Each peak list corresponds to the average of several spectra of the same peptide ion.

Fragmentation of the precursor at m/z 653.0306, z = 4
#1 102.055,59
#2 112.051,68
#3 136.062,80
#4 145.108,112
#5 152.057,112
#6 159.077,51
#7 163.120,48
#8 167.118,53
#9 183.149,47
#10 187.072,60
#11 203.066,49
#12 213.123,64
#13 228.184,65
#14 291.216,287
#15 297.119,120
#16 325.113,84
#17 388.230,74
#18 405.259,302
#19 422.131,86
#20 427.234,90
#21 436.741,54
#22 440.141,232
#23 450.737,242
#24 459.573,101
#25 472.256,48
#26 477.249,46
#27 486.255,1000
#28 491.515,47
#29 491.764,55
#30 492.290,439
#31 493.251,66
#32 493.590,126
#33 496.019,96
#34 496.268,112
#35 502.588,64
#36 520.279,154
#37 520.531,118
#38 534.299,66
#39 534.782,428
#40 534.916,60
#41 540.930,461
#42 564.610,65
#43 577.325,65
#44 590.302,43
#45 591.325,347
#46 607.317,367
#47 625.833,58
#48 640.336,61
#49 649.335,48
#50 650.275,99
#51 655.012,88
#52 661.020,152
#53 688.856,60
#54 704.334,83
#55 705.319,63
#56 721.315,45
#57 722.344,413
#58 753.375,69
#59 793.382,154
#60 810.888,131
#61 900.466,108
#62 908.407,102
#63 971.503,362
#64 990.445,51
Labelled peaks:
m/z 102.055: immonium E
m/z 145.108: intact tag
m/z 159.077: int(DA-CO)
m/z 187.072: int(DA)
m/z 203.066: int(DS)
m/z 291.216: y1
m/z 388.230: y2-NH3
m/z 405.259: y2
m/z 450.737: b7^2
m/z 477.249: b8-H2O^2
m/z 486.255: b8^2
m/z 492.290: y3
m/z 534.782: b9^2
m/z 591.325: b10^2
m/z 607.317: y4
m/z 625.833: b11-H3PO4^2
m/z 704.334: y5-H2O
m/z 705.319: y5-NH3
m/z 722.344: y5
m/z 793.382: y6
m/z 900.466: b7
m/z 908.407: y7
m/z 971.503: b8
Best hit: (+144.10)-TARPNSEAPLS(+79.97)GS(+79.97)EDADDSNK(+144.10) [0.99]
Modified residues: an iTRAQ 4-plex tag on the N-terminus, phosphorylation on S11, phosphorylation on S13 and an iTRAQ 4-plex tag on K21
Chemical formula: C93[13C]6H163N29[15N]2O47P2
Matched intensity: 58%
Organism: Mus musculus
Residues whose order the peaks leave open: T1-E7, S11-E14

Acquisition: Material from Mus musculus was analysed. Ion dissociation was performed by HCD.